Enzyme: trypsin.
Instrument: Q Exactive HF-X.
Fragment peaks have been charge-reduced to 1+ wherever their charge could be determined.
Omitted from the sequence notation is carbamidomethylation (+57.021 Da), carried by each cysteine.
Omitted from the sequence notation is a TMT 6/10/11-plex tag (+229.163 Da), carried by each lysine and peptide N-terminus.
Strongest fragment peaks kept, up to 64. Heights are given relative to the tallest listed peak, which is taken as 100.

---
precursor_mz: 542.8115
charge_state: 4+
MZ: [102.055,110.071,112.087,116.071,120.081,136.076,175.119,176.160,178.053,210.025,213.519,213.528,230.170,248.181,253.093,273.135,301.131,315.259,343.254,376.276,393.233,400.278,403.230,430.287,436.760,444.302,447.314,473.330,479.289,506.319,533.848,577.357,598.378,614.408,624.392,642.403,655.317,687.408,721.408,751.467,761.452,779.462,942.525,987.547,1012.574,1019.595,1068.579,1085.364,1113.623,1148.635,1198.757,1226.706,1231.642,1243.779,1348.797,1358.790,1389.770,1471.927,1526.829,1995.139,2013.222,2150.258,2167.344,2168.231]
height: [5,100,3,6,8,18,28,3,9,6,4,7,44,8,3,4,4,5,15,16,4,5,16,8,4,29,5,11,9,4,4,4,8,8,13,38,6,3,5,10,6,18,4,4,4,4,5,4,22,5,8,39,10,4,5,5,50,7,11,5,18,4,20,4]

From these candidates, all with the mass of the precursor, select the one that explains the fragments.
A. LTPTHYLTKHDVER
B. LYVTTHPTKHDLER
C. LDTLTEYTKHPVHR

The peptide is LTPTHYLTKHDVER (A). Compare the matched b and y ions: 13 for A, 3 for B and 2 for C.

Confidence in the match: high
Assignments: 102.055 [E immonium] | 110.071 [H immonium] | 112.087 [R-17 immonium] | 136.076 [Y immonium] | 175.119 [y1] | 230.170 [intact tag] | 253.093 [internal-HD] | 273.135 [internal-HY-28] | 301.131 [internal-HY] | 315.259 [a1] | 343.254 [b1] | 403.230 [y3] | 444.302 [b2] | 614.408 [a4] | 624.392 [b4-18] | 642.403 [b4] | 655.317 [y5] | 751.467 [a5] | 761.452 [b5-18] | 779.462 [b5] | 942.525 [b6] | 1012.574 [y6] | 1113.623 [y7] | 1226.706 [y8] | 1389.770 [y9] | 1526.829 [y10] | 2168.231 [precursor]